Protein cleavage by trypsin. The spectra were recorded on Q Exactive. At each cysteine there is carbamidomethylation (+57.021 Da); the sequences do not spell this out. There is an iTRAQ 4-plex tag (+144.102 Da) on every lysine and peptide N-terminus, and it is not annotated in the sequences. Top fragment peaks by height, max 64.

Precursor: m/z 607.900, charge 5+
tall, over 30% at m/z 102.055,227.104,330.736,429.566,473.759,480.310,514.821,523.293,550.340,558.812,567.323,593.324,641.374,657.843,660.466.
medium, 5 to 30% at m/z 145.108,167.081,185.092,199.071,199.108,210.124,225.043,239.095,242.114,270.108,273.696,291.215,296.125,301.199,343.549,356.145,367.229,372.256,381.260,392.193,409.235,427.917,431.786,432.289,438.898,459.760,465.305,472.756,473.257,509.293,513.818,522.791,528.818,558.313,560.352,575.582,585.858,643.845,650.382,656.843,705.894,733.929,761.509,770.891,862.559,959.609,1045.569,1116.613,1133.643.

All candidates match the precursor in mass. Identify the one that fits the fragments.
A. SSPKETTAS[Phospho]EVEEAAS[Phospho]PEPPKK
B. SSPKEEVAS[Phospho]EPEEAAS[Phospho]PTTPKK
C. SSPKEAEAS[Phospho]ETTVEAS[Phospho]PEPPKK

Option B. Count the b and y ions that match: 5 for A, 15 for B and 4 for C.

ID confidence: confident
Ion assignments:
- y1, 291.215
- y3, 660.466
- y3^2, 330.736
- y4, 761.509
- y4^2, 381.260
- y5, 862.559
- y5^2, 431.786
- y6, 959.609
- y6^2, 480.310
- b5^2, 409.235
- b6^2, 473.759
- b7, 1045.569
- b7^2, 523.293
- b8, 1116.613
- b8^2, 558.812
- y2-17^2, 273.696
- y4-18^2, 372.256
- y7-98^2, 514.821
- y8-98^2, 550.340
- y9-98^2, 585.858
- y10-98^2, 650.382
- b9-98^2, 593.324
- b10-98^2, 657.843
- b12-98^2, 770.891
- internal SP-18, 167.081
- internal SP, 185.092
- internal PT, 199.108
- internal EP, 227.104
- internal EPE, 356.145
- E immonium, 102.055
- cleaved tag, 145.108